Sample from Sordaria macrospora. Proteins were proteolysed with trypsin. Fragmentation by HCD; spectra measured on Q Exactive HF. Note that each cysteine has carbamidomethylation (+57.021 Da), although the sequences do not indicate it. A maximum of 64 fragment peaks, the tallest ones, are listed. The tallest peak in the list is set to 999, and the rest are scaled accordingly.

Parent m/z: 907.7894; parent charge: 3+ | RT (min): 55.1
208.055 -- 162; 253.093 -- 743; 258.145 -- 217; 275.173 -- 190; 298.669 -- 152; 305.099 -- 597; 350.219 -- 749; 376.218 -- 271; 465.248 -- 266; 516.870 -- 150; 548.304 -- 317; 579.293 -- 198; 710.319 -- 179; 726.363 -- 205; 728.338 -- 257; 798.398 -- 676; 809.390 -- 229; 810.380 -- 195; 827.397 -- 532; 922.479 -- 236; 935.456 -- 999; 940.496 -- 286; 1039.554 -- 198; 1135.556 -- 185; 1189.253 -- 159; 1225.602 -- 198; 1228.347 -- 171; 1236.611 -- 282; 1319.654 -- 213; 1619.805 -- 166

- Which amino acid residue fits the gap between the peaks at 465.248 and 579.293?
  The distance between the peaks is 114.045, which fits the residue mass of asparagine (N), 114.043.

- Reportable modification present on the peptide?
  Yes, this peptide carries oxidation on M13.

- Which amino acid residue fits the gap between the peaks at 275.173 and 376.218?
  Gap: 101.045 | Match: threonine (T) | Residue mass: 101.048

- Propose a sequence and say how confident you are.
  VIHDNFTIVEGLM[Oxidation]TTVHSYTATQK (prob. 0.99)

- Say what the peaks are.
  935.456  y8
350.219  b3
253.093  HD internal
798.398  y7
827.397  b7
548.304  y5
940.496  b8
1236.611  y11
376.218  y3
465.248  b4
922.479  b8-H2O
809.390  b7-H2O
258.145  y2-NH3
1319.654  y12-CH4SO
726.363  b6
579.293  b5
1225.602  b11
1039.554  b9
810.380  b7-NH3
275.173  y2
1135.556  y10

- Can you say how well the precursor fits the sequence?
  The m/z should be 907.7899 in theory, so the error is -0.6 ppm.

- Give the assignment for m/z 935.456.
  The ion at m/z 935.456 is y8, corresponding to the last 8 residues (HSYTATQK), charge 1+.